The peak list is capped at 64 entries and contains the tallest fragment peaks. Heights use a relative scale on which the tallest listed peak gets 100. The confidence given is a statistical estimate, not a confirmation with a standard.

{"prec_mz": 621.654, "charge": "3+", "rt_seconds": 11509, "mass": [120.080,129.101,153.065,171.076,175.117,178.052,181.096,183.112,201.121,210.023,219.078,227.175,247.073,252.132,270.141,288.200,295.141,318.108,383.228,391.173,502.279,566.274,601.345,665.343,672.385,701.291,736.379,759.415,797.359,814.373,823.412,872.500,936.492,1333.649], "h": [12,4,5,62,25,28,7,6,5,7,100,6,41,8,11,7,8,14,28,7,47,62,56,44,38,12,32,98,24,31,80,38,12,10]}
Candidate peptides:
* DMANPTALLLSAVMM(ox)LR, 60%
* DMANPTALLLSAVM(ox)MLR, 40%
Positional isomers that this scan does not fully resolve.
Marked peaks for the leading candidate: 175.12 = y1 | 183.11 = internal LS-H2O | 201.12 = internal LS | 219.08 = a2 | 227.18 = internal LL | 247.07 = b2 | 252.13 = internal PTA-H2O | 270.14 = internal PTA | 288.20 = y2 | 318.11 = b3 | 383.23 = internal PTAL | 502.28 = y4-CH4SO | 566.27 = y4 | 601.35 = y5-CH4SO | 665.34 = y5 | 672.39 = y6-CH4SO | 701.29 = b7 | 736.38 = y6 | 759.42 = y7-CH4SO | 814.37 = b8 | 823.41 = y7 | 872.50 = y8-CH4SO | 936.49 = y8

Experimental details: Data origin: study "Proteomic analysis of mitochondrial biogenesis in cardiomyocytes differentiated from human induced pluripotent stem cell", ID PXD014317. Species in the dataset: Homo sapiens and Mus musculus. Sample conditions: material: iPSC-derived cardiomyocytes; time: day 40 of differentiation; extract: mitochondria-enriched protein extract. The protease here was trypsin. Mass spectrometer: Q Exactive.